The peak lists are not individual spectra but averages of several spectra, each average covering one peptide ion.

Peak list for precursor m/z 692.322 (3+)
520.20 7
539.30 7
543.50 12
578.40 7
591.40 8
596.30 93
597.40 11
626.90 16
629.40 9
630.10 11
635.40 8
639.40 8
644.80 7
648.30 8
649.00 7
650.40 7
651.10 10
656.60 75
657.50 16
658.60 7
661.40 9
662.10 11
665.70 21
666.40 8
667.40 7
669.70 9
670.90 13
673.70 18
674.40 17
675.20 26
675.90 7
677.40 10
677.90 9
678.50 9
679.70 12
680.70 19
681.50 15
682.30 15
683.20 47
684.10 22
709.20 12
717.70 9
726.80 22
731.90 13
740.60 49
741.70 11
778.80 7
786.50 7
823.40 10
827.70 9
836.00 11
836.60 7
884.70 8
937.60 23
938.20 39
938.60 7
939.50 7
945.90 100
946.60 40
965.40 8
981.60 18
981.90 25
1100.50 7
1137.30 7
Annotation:
y4: 539.30
y5: 596.30
y6: 709.20
y7: 823.40
y8: 938.20
y9++: 543.50
y14++: 836.00
y16++: 945.90
y17++: 981.90
b5: 520.20
b11++: 626.90
b13++: 740.60
y5-H2O: 578.40
y5 isotope: 597.40
Peptide matches: {"LAGYDGHYLFDNIGDNYK": 0.99}
Modified residues: none; Elemental formula: C95H131N23O30; Calculated mass: 2073.9432 Da; Share of listed intensity explained: 36%; Bond coverage: 10 of 17; Source protein: Dolichyl-phosphate-mannose--protein mannosyltransferase 4 (ogm4, O42933); Protein's organism: Schizosaccharomyces pombe; Residues whose order the peaks leave open: G3-Y4, G6-L9, D15-K18

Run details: Species of origin: Schizosaccharomyces pombe. How were the ions fragmented? By CID. Fragment m/z values are accurate only to about 0.5.